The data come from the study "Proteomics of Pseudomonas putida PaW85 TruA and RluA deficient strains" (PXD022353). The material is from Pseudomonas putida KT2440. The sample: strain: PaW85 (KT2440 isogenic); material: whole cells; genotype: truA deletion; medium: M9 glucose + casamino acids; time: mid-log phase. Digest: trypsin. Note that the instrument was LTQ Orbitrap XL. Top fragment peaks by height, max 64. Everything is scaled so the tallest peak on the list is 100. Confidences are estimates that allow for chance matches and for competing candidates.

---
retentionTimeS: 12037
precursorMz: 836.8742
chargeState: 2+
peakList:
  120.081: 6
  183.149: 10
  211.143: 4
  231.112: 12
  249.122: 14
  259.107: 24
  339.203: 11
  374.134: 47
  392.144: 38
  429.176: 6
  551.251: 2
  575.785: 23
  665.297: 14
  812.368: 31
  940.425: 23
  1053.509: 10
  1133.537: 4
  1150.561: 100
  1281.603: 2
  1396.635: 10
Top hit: EFDMPLQFNNFRD
Estimated confidence: 0.50
Not ruled out: EFDMPIQFNNFRD [0.50]
These differ only by I and L, which have the same mass.
Precursor neutral mass: 1671.734 Da
Ion assignments for the first candidate: {"120.081": "Imm-F", "183.149": "int PL-28", "211.143": "int PL", "249.122": "a2", "259.107": "b2-18", "339.203": "int PLQ", "374.134": "b3-18", "392.144": "b3", "551.251": "y4", "575.785": "y9(2+)", "665.297": "y5", "812.368": "y6", "940.425": "y7", "1053.509": "y8", "1133.537": "y9-17", "1150.561": "y9", "1281.603": "y10", "1396.635": "y11"}